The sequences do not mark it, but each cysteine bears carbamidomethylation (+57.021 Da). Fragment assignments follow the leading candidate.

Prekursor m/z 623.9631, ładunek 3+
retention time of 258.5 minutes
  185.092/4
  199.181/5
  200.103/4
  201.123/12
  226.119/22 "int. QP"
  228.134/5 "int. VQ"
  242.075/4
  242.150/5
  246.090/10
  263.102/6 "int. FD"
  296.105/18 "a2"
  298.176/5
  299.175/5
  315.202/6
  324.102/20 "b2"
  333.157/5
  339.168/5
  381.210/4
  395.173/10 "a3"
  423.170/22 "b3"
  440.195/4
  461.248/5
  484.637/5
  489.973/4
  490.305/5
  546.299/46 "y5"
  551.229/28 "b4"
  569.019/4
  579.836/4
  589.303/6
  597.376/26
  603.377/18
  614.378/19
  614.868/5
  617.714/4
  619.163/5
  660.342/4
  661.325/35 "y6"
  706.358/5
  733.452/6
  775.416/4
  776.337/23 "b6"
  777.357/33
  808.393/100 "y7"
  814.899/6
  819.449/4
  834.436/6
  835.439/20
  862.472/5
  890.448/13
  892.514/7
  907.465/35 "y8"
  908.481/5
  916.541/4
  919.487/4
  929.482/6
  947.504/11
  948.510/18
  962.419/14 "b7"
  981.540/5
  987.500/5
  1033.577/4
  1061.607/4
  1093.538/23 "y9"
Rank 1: CYVQPQWVFDSVNAR at M+1
Conf.: 90%
Other possibilities: n/a
Chemical formula: C84H121N23O24S
Calculated mass: 1867.8676 Da

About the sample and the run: Sample: Homo sapiens. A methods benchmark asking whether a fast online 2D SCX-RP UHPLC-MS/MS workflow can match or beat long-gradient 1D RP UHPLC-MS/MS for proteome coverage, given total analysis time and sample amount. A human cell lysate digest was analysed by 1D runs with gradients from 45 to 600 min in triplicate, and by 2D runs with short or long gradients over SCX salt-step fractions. Protease for the digest: trypsin. The data were collected using HCD fragmentation.